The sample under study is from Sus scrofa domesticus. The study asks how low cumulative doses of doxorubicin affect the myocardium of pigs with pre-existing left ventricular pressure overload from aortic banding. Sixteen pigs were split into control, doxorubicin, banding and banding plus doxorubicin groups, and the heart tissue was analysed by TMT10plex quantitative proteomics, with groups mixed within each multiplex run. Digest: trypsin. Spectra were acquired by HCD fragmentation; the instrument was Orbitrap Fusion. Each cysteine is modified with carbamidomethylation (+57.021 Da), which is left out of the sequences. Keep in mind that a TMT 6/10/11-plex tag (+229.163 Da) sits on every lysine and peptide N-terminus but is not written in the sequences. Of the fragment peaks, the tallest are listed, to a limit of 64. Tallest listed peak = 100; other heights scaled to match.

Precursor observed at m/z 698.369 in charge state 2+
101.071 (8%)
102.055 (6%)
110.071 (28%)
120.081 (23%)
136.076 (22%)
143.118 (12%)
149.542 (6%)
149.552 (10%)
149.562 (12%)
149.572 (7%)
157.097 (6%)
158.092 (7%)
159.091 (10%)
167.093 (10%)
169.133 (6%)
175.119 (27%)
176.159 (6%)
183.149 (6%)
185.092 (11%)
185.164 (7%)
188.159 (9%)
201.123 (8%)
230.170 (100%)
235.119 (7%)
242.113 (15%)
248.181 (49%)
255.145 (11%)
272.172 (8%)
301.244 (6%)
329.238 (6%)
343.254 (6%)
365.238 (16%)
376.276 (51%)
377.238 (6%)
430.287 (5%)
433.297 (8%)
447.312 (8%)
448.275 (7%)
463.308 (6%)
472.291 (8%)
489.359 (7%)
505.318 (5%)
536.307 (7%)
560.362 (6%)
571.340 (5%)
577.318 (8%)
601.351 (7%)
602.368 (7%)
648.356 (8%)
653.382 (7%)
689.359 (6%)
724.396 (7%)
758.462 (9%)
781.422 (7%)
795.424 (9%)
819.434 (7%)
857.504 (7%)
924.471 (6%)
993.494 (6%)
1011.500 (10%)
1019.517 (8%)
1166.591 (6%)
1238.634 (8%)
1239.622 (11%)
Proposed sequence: FAEAFESIPR, 0.90
PTMs: only the fixed ones
Theoretical neutral mass: 1394.7397 Da
Matched intensity: 36%
Cleavages seen: 9 of 9
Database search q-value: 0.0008
Assigned peaks: {"230.170": "tag ion", "175.119": "y1", "120.081": "imm. F", "255.145": "y2-NH3", "1011.500": "b7", "795.424": "b5", "272.172": "y2", "648.356": "b4", "1019.517": "y9", "577.318": "b3", "472.291": "y4", "819.434": "y7", "158.092": "y1-NH3", "448.275": "b2", "377.238": "b1", "924.471": "b6", "102.055": "imm. E", "993.494": "b7-H2O"}